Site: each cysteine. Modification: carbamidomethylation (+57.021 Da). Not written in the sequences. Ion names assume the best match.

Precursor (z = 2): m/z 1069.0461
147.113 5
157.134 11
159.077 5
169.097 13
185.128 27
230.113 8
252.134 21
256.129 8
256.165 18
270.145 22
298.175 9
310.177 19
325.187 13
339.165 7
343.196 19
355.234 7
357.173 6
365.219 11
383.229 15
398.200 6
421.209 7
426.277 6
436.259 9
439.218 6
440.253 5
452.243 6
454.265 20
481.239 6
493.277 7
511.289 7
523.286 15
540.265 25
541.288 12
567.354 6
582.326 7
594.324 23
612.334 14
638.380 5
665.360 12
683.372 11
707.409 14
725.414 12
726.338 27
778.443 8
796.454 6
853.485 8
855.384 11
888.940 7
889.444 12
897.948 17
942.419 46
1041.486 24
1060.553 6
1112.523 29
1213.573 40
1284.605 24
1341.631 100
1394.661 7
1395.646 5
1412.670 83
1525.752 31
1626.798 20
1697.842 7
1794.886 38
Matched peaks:
y1 +K	147.11
y2 +Y	310.18
y3 +E	439.22
y4 +T	540.27
y5 +W	726.34
y6 +E	855.38
y7 +S	942.42
y8 +V	1041.49
y9 +A	1112.52
y10 +T	1213.57
y11 +A	1284.61
y12 +G	1341.63
y13 +A	1412.67
y14 +L	1525.75
y15 +T	1626.80
y16 +A	1697.84
y17 +P	1794.89
y17^2	897.95
b2 +IA	185.13
b3 +A	256.17
b4 +S	343.20
b5 +P	440.25
b6 +A	511.29
b7 +T	612.33
b8 +L	725.41
b9 +A	796.45
y3-18	421.21
y13-18	1394.66
y13-17	1395.65
y17-18^2	888.94
b4-18	325.19
b6-18	493.28
b7-18	594.32
b8-18	707.41
b9-18	778.44
a2	157.13
internal AS	159.08
internal PA	169.10
internal AAS	230.11
internal PAT-18	252.13
internal ASP	256.13
internal PAT	270.15
internal SPAT	357.17
internal PATL	383.23
internal PATLA	454.27
y17-18^2+i	889.44
Interpretation: IAASPATLAGATAVSEWTEYK [0.99]
Mods: none | Elemental formula: C96H149N23O32 | Matched intensity: 86% | Species: Homo sapiens | Observed mass: 2136.078 Da

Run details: The sample analysed here came from Homo sapiens. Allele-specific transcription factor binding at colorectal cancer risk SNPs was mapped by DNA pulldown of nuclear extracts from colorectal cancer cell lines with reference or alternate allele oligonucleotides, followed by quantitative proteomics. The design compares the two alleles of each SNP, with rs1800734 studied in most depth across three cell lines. Sample details: strain: LoVo. Peptide fragmentation: HCD.